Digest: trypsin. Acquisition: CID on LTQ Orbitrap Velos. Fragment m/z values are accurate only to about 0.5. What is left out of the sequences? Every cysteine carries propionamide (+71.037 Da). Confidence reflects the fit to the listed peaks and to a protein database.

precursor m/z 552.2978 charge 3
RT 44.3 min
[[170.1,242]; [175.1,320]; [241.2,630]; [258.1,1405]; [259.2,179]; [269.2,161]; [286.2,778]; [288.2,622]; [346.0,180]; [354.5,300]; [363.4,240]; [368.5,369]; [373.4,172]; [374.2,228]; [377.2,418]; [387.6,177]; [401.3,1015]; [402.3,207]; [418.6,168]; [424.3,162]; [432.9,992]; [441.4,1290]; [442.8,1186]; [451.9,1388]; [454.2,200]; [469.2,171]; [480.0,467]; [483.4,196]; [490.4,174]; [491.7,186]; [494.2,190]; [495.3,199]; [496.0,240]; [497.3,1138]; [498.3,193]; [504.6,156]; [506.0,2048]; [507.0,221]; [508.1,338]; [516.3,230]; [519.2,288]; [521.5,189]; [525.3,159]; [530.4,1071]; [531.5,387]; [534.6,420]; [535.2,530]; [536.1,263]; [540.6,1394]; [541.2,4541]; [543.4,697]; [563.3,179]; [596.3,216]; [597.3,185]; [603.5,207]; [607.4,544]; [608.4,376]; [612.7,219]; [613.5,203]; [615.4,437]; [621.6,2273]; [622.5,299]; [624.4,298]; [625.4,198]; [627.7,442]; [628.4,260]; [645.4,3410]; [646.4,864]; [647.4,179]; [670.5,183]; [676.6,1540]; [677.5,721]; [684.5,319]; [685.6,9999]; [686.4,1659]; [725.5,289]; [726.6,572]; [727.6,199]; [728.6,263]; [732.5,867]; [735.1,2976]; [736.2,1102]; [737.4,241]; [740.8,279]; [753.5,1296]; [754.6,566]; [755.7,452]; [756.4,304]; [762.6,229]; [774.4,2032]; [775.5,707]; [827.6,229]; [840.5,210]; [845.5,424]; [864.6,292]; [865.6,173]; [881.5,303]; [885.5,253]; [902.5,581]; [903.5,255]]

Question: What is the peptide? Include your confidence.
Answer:
1. WVKPIEQEDEILR: 99%

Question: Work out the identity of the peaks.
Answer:
685.6	y11²⁺
645.4	y5
735.1	y12²⁺
621.6	y10²⁺
506.0	b8²⁺
774.4	y6
676.6	y11-H2O²⁺
258.1	a2
451.9	y7²⁺
753.5	b6
441.4	b7²⁺
442.8	y7-H2O²⁺
530.4	y4
401.3	y3
646.4	y5 13C
286.2	b2
775.5	y6 13C
288.2	y2
902.5	y7
754.6	b6 13C
607.4	b5-NH3
531.5	y4 13C
175.1	y1
881.5	b7
624.4	b5
903.5	y7 13C
516.3	y8²⁺
402.3	y3 13C

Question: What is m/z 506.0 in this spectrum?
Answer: Ion b8²⁺ is the peak at m/z 506.0: the first 8 residues (WVKPIEQE), charge 2+.

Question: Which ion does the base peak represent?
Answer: For m/z 685.6, the assignment is y11²⁺: the last 11 residues (KPIEQEDEILR), charge 2+.

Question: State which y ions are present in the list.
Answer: y1, y2, y3, y4, y5, y6, y7, y8, y10, y11 and y12.